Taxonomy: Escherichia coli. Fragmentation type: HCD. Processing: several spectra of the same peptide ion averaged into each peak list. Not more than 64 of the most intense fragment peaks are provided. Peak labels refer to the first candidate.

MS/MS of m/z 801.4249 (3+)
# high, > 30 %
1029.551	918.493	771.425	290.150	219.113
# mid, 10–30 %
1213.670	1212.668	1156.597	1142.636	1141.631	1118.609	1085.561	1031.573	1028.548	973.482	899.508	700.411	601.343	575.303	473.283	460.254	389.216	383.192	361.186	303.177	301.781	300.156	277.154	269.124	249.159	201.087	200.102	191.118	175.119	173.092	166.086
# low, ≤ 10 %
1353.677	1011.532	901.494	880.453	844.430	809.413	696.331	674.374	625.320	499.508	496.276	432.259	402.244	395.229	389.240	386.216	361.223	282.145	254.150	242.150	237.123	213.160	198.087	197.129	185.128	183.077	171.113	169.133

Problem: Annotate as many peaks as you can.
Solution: 389.240 y3; 575.303 y5; 674.374 y6; 771.425 y7; 386.216 y7(2+); 918.493 y8; 1031.573 y9; 1118.609 y10; 277.154 b2; 1085.561 b9; 1156.597 b10; 1353.677 b12-H2O; 249.159 a2; 254.150 int PVG; 282.145 int GEL-H2O; 300.156 int GEL; 383.192 int PVGE; 496.276 int PVGEL; 625.320 int PVGELE

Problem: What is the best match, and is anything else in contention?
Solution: LYTLSHEQIAQSLFPVGELEK [very strong]

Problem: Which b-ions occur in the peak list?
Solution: b2, b9 and b10.

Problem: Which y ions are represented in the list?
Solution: y3, y5, y6, y7, y8, y9 and y10.